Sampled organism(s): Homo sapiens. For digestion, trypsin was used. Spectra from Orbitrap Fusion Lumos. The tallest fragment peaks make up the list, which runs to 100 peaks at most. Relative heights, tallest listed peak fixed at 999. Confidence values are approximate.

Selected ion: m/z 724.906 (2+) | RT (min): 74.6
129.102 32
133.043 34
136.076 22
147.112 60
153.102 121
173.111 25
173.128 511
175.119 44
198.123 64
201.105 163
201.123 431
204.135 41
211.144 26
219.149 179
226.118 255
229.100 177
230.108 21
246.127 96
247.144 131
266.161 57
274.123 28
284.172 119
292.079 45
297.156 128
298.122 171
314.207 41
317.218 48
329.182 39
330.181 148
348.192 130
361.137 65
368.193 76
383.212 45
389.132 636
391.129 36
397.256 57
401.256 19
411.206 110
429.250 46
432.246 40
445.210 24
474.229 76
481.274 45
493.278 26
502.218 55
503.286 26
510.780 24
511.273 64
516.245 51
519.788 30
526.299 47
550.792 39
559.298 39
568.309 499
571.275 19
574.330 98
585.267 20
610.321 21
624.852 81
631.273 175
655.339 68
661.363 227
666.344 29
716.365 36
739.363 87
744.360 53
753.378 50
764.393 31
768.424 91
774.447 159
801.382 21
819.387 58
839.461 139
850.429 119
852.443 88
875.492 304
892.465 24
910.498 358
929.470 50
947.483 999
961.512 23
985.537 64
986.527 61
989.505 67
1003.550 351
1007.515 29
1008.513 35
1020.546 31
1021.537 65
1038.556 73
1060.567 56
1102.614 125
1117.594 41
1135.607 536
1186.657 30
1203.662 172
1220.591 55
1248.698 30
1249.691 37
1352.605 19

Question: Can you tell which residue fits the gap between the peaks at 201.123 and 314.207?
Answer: The observed gap, 113.084, agrees with the residue mass of leucine or isoleucine (L/I), 113.084.

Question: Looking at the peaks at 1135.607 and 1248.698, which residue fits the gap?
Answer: Observed difference: 113.091. Matching residue: leucine or isoleucine (L/I). Residue mass: 113.084.

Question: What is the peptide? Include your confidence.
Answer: SILPQAALEEIHK (prob. 99%)

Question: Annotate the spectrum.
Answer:
y10: 1135.607
a2: 173.128
y10²⁺: 568.309
b2: 201.123
y8: 910.498
y7: 839.461
int(PQA): 297.156
y2: 284.172
y6: 768.424
y11²⁺: 624.852
int(PQAA): 368.193
y9: 1038.556
y5: 655.339
y9-NH3: 1021.537
y9-NH3²⁺: 511.273
y1: 147.112
y2-H2O: 266.161
y3: 397.256
y4: 526.299
int(PQAAL): 481.274
y10-H2O: 1117.594
b3: 314.207
y10-H2O²⁺: 559.298
y11 M+1: 1249.691
y1-H2O: 129.102
y9-H2O: 1020.546
y11: 1248.698
y9²⁺: 519.788
y9-H2O²⁺: 510.780
int(PQAALE): 610.321
Likely co-fragmented peptide: FVTVQTISGTGALR (2+, m/z 725.41): y1 175.119, b2 247.144, b3 348.192, y6 574.330, y7 661.363, y8 774.447, y9 875.492, y10 1003.550, y11 1102.614, y12 1203.662